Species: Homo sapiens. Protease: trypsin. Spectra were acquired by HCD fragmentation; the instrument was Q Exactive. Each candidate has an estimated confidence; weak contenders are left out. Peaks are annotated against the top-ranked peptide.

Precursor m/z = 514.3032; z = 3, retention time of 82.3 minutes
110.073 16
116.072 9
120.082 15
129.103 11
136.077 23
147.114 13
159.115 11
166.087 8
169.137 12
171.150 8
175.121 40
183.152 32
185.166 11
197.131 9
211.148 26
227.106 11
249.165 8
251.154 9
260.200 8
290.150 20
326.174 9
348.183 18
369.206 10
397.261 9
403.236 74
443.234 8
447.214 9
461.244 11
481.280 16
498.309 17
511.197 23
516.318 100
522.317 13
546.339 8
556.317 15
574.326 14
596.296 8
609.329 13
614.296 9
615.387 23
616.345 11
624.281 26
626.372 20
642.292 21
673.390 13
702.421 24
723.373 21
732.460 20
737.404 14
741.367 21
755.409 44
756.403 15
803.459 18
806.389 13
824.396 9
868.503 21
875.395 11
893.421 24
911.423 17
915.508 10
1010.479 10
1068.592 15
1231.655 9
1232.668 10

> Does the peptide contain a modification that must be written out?
None to report.

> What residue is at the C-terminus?
Lysine (K)

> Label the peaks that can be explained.
110.073 is imm H; 129.103 is y1-18; 136.077 is imm Y; 147.114 is y1; 169.137 is a2; 197.131 is b2; 260.200 is y2; 369.206 is y6-18^2; 397.261 is y3; 461.244 is internal-PLYS; 481.280 is y4-17; 498.309 is y4; 574.326 is internal-PLYSL; 609.329 is y5-17; 616.345 is y10^2; 626.372 is y5; 673.390 is b6; 737.404 is y6-18; 755.409 is y6; 868.503 is y7; 915.508 is b8; 1068.592 is y9; 1231.655 is y10; 1232.668 is y10 iso1

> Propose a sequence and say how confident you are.
VPLYSLLEQTHLK
How sure: 99%

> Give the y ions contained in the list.
y1, y2, y3, y4, y5, y6, y7, y9 and y10.

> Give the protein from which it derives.
Heat shock protein 105 kDa (HSPH1, Q92598), residues 319 to 331.